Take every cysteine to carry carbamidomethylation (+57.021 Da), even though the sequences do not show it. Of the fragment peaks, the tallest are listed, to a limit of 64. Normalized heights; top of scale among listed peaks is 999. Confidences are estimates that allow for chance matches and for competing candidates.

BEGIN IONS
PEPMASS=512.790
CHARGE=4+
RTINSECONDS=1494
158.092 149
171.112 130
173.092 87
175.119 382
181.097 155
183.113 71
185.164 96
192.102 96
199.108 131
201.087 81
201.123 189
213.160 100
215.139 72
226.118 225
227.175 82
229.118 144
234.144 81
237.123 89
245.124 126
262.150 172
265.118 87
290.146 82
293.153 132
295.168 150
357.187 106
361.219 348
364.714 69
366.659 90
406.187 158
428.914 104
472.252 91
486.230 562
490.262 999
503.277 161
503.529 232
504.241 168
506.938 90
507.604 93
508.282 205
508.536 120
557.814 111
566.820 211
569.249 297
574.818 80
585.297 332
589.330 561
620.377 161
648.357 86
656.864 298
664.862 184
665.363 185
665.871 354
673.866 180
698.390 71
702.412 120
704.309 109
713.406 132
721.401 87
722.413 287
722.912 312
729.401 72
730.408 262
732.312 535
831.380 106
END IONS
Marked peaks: 175.119 -> y1 +R; 262.150 -> y2 +S; 361.219 -> y3 +V; 490.262 -> y4 +E; 589.330 -> y5 +V; 295.168 -> y5++; 702.412 -> y6 +L; 265.118 -> b2 +YT; 620.377 -> b5 +KKV; 574.818 -> b10++; 673.866 -> b12++ +PT; 730.408 -> b13++ +L; 158.092 -> y1-NH3; 245.124 -> y2-NH3; 472.252 -> y4-H2O; 664.862 -> b12-H2O++; 721.401 -> b13-H2O++; 237.123 -> a2; 508.282 -> precursor-H2O++++; 508.536 -> precursor-NH3++++; 171.112 -> int. TP-CO; 181.097 -> int. TP-H2O; 185.164 -> int. LV-CO; 199.108 -> int. TP; 201.123 -> int. VE-CO; 213.160 -> int. LV; 215.139 -> int. TL; 229.118 -> int. VE; 665.363 -> b12-H2O++ isotope
Suggested sequence: YTKKVP[Oxidation]QVSTPTLVEVSR
Probability correct: 0.35
Competing matches: YTKKVPQVSTP[Oxidation]TLVEVSR 0.35; something unlisted 0.30

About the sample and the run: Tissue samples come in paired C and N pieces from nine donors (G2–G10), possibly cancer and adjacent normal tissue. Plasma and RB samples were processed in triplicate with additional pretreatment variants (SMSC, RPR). Experimental condition: material: plasma. The protease here was trypsin. Fragmentation: HCD.